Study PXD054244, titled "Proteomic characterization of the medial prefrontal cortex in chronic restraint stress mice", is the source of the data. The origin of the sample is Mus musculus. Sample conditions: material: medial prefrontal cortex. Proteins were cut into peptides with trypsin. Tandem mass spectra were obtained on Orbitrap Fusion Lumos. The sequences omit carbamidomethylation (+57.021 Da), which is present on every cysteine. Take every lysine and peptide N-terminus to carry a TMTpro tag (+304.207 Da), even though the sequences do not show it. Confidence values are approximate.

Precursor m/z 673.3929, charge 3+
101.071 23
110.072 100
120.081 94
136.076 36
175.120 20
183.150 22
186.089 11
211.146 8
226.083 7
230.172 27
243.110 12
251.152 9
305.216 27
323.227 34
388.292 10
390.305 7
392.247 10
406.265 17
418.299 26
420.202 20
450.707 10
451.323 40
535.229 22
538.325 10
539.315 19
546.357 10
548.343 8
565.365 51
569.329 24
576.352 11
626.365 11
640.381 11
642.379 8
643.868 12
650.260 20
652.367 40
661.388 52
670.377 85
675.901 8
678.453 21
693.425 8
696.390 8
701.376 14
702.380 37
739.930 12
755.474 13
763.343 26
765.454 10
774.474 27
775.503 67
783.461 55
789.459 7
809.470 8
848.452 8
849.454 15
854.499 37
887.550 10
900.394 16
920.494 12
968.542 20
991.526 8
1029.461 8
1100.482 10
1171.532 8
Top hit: TYTIANQFPLNK - 99%
Modified residues: only the fixed ones | Chemical formula: C81[13C]14H150N18[15N]4O25 | Theoretical neutral mass: 2017.1494 Da | Error: +3.7 ppm | Intensity explained: 50% | Backbone bonds with an ion: 10 of 11 | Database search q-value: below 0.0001 | Protein match: Phenylalanine--tRNA ligase beta subunit (Farsb, Q9WUA2) | Protein positions: 384-395 | Precursor neutral mass: 2017.157 Da
Assigned peaks: immonium Q 101.071 | immonium F 120.081 | immonium Y 136.076 | PL-CO internal 183.150 | AN internal 186.089 | PL internal 211.146 | NQ internal 243.110 | tag ion 305.216 | b1 406.265 | y1 451.323 | y2-NH3 548.343 | y2 565.365 | b2 569.329 | a3 642.379 | b3-H2O 652.367 | b3 670.377 | y3 678.453 | b4-H2O 765.454 | y4 775.503 | b4 783.461 | b5 854.499 | b6 968.542
Likely interfering peptide: SFYFAAEHLDDMNR (3+, m/z 673.99): y1 175.120 | y3 420.202 | y4 535.229 | b2 539.315 | y5 650.260 | b3 702.380 | y6 763.343 | b4 849.454 | b5 920.494 | b6 991.526 | y9 1100.482